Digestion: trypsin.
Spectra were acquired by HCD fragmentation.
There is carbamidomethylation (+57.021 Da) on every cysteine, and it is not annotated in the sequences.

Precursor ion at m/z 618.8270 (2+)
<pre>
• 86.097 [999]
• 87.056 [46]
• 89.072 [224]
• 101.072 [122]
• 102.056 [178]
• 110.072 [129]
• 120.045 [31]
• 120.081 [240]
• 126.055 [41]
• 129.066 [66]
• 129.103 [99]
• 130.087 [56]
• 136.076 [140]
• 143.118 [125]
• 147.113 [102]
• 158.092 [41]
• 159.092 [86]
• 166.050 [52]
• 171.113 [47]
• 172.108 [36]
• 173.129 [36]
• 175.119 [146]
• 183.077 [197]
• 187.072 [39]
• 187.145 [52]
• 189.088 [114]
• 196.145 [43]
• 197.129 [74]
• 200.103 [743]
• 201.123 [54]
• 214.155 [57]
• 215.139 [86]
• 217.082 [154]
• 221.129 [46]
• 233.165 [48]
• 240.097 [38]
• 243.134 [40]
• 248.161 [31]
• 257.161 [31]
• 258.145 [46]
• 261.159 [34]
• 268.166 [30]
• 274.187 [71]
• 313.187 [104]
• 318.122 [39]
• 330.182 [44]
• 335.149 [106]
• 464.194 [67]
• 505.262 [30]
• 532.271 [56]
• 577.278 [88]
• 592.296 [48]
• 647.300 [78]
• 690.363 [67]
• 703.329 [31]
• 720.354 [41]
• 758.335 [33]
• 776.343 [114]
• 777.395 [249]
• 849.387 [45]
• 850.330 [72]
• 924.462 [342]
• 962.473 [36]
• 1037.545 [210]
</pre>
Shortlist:
#1 AQIFSLIECR: 99%
Error: +5.0 ppm
Matched intensity: 61%
Bond coverage: 8 of 9
Ions assigned: 86.097 (immonium L/I), 101.072 (immonium Q), 102.056 (immonium E), 120.081 (immonium F), 158.092 (y1-17), 172.108 (a2), 173.129 (internal SL-28), 175.119 (y1), 183.077 (b2-17), 200.103 (b2), 201.123 (internal SL), 215.139 (internal IE-28), 233.165 (internal IF-28), 243.134 (internal IE), 261.159 (internal IF), 313.187 (b3), 318.122 (y2-17), 335.149 (y2), 464.194 (y3), 577.278 (y4), 690.363 (y5), 777.395 (y6), 924.462 (y7), 1037.545 (y8)